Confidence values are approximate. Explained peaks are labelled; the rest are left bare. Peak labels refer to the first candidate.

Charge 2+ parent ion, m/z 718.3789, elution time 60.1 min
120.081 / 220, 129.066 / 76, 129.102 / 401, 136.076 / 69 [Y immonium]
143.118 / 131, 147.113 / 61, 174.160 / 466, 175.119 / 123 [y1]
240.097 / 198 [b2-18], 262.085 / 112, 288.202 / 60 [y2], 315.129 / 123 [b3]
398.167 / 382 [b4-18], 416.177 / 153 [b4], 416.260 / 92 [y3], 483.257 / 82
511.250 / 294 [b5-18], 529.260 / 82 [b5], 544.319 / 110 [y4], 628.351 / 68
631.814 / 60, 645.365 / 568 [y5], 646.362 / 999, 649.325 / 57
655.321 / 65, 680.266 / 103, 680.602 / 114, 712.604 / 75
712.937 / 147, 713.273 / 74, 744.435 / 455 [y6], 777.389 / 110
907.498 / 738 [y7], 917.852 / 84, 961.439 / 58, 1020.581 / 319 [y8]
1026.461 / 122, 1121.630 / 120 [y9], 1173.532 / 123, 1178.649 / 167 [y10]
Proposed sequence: [Acetyl]-SQGTLYVTQQIR
Conf.: secure, 99%
Close rivals: none
Mods: acetylation on the N-terminus | Chemical formula: C62H102N18O21 | Theoretical neutral mass: 1434.7467 Da | Intensity explained: 52% | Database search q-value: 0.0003 | Taxon: Candida albicans | Neutral mass: 1434.743 Da | Residues the ladder does not order: S1-Q2

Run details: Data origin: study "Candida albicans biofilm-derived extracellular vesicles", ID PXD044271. Derived from Candida albicans. Conditions of this sample: strain: SC5314; material: biofilm-derived extracellular vesicles; medium: RPMI 1640 with HEPES; time: 48 h biofilm growth. Cleavage enzyme: trypsin. Instrument of acquisition: Q Exactive HF.